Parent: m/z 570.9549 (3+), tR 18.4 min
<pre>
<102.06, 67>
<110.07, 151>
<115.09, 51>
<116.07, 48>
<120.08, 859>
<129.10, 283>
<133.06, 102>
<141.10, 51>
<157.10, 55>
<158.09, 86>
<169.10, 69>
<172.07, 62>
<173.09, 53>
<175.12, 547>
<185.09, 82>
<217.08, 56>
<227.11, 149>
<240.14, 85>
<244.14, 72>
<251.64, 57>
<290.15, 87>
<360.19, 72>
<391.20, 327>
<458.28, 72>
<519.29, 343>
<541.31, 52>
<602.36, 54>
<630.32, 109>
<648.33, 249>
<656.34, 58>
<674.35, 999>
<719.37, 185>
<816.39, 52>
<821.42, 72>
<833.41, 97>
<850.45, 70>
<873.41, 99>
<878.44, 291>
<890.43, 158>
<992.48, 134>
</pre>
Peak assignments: imm E 102.06 | imm F 120.08 | y1-NH3 158.09 | internal GN 172.07 | y1 175.12 | internal TD 217.08 | b2-NH3 227.11 | b2 244.14 | y4-NH3++ 251.64 | y2 290.15 | y6++ 360.19 | y3 391.20 | b4 458.28 | y4 519.29 | b5-H2O 541.31 | y5-H2O 630.32 | y5 648.33 | b6-H2O 656.34 | b6 674.35 | y6 719.37 | y7-NH3 816.39 | b7 821.42 | y7 833.41 | a8 850.45 | y8-NH3 873.41 | b8 878.44 | y8 890.43 | b9 992.48
Suggested sequence: SRLTTDFGNAEKTDR
Confidence: 0.99
Close rivals: nothing close
Modifications: none | Elemental formula: C70H115N23O27 | Calculated monoisotopic mass: 1709.8333 Da | Error: +5.6 ppm | Matched intensity: 83% | Backbone bonds with an ion: 11 of 14 | Source protein: Transferrin receptor protein 1 (TFRC, P02786) | Position in protein: 654-668 | Observed mass: 1709.843 Da | Stretches of unproven order: S1-R2, L3-T4, T5-D6

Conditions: The sample is from Homo sapiens. Recorded for this sample: strain: EBV-transformed B-lymphoblastoid cell line; material: cells; medium: RPMI with 10% fetal calf serum; extract: HLA-DQ bound peptides, anti-DQ affinity purification and acid elution; method: nano-LC C18, Q Exactive data-dependent acquisition, positive mode. Fragmented by HCD.